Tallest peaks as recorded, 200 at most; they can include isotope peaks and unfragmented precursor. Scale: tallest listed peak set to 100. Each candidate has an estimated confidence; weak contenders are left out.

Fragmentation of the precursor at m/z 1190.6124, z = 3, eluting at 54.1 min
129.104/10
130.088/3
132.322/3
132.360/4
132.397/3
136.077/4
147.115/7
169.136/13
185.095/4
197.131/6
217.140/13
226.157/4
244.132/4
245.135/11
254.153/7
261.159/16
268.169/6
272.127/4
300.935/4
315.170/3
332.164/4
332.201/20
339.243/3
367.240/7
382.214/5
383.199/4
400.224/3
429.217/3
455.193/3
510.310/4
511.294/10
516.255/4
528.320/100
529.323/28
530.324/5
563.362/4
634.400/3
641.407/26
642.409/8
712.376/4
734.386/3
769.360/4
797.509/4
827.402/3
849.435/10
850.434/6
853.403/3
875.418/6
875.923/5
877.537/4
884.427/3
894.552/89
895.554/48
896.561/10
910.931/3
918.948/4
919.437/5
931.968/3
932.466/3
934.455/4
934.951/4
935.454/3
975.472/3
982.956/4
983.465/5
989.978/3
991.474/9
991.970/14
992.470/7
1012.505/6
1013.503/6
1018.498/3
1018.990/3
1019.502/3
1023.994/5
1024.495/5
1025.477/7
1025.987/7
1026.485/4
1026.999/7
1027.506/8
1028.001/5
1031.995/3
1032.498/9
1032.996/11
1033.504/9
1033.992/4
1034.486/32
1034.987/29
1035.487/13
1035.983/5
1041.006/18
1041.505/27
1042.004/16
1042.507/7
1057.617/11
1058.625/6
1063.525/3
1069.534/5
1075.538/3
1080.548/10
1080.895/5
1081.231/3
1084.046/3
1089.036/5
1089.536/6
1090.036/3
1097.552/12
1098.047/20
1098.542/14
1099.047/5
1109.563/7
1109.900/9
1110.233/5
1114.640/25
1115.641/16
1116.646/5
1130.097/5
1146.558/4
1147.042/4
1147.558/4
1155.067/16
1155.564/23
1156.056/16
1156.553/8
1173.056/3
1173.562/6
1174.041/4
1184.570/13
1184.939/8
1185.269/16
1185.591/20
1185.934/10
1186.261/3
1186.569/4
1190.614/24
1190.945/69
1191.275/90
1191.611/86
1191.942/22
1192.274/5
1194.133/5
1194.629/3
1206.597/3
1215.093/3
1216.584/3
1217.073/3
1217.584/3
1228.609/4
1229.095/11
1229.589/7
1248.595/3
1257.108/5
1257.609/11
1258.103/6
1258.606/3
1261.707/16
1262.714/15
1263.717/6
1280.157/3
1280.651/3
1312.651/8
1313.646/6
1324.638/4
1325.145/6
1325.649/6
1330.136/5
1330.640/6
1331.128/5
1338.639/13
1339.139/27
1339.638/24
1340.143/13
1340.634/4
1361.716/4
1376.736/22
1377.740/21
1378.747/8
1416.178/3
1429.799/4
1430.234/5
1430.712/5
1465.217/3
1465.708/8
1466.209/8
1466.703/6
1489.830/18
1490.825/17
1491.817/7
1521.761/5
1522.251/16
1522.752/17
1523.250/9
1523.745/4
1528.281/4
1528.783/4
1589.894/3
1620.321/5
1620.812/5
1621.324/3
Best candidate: LMSPSPVHYGDKPNENTNVIDFGYPGVLPVANK - 99%
Mods: none | Calculated monoisotopic mass: 3568.7661 Da | Mass error: +13.8 ppm | Bonds covered: 20 of 32 | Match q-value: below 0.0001 | Measured neutral mass: 3568.815 Da
Fragment ions: 147.115 (y1); 261.159 (y2); 528.320 (y5); 641.407 (y6); 894.552 (y9); 1057.617 (y10); 1114.640 (y11); 1261.707 (y12); 1376.736 (y13); 1489.830 (y14); 245.135 (b2); 429.217 (b4); 516.255 (b5); 712.376 (b7); 849.435 (b8); 1012.505 (b9); 1069.534 (b10); 1312.651 (b12); 934.455 (b17^2+); 991.474 (b18^2+); 1041.006 (b19^2+); 1097.552 (b20^2+); 1155.067 (b21^2+); 1257.108 (b23^2+); 1338.639 (b24^2+); 1465.217 (b27^2+); 1521.761 (b28^2+); 129.104 (y1-18); 130.088 (y1-17); 244.132 (y2-17); 315.170 (y3-17); 511.294 (y5-17); 875.418 (b16-17^2+); 982.956 (b18-17^2+); 1031.995 (b19-18^2+); 1032.498 (b19-17^2+); 1089.036 (b20-17^2+); 1146.558 (b21-17^2+); 1248.595 (b23-17^2+); 1330.136 (b24-17^2+); 217.140 (a2); 1184.939 (precursor-17^3+); 1190.614 (precursor^3+); 169.136 (int(PV-28)); 185.095 (int(SP)); 197.131 (int(PV)); 226.157 (int(KP)); 254.153 (int(PGV)); 268.169 (int(PVA)); 272.127 (int(SPS)); 367.240 (int(PGVL)); 382.214 (int(PVAN)); 455.193 (int(PNEN)); 563.362 (int(PGVLPV)); 136.077 (immonium Y); 529.323 (y5 M+1); 530.324 (y5 M+2); 642.409 (y6 M+1); 850.434 (b8 M+1); 875.923 (b16-17^2+ M+1); 895.554 (y9 M+1); 896.561 (y9 M+2); 934.951 (b17^2+ M+1); 935.454 (b17^2+ M+2); 983.465 (b18-17^2+ M+1); 991.970 (b18^2+ M+1); 992.470 (b18^2+ M+2); 1013.503 (b9 M+1); 1032.996 (b19-17^2+ M+1); 1033.504 (b19-17^2+ M+2); 1041.505 (b19^2+ M+1); 1042.004 (b19^2+ M+2); 1042.507 (b19^2+ M+3); 1058.625 (y10 M+1); 1089.536 (b20-17^2+ M+1); 1090.036 (b20-17^2+ M+2); 1098.047 (b20^2+ M+1); 1098.542 (b20^2+ M+2); 1099.047 (b20^2+ M+3); 1115.641 (y11 M+1); 1116.646 (y11 M+2); 1155.564 (b21^2+ M+1); 1156.056 (b21^2+ M+2); 1156.553 (b21^2+ M+3); 1185.269 (precursor-17^3+ M+1); 1190.945 (precursor^3+ M+1); 1191.275 (precursor^3+ M+2); 1191.611 (precursor^3+ M+3); 1257.609 (b23^2+ M+1); 1258.103 (b23^2+ M+2); 1258.606 (b23^2+ M+3); 1262.714 (y12 M+1); 1263.717 (y12 M+2); 1313.646 (b12 M+1); 1330.640 (b24-17^2+ M+1); 1339.139 (b24^2+ M+1); 1339.638 (b24^2+ M+2); 1340.143 (b24^2+ M+3); 1377.740 (y13 M+1); 1378.747 (y13 M+2); 1465.708 (b27^2+ M+1); 1466.209 (b27^2+ M+2); 1466.703 (b27^2+ M+3); 1490.825 (y14 M+1); 1491.817 (y14 M+2); 1522.251 (b28^2+ M+1); 1522.752 (b28^2+ M+2); 1523.250 (b28^2+ M+3)

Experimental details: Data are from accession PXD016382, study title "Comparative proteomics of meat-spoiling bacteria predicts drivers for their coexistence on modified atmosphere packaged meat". The sample: material: bacterial cells; medium: meat simulation medium; time: exponential growth phase. Digest: trypsin. The peptide ions were fragmented by HCD; the mass spectrometer was Q Exactive HF-X.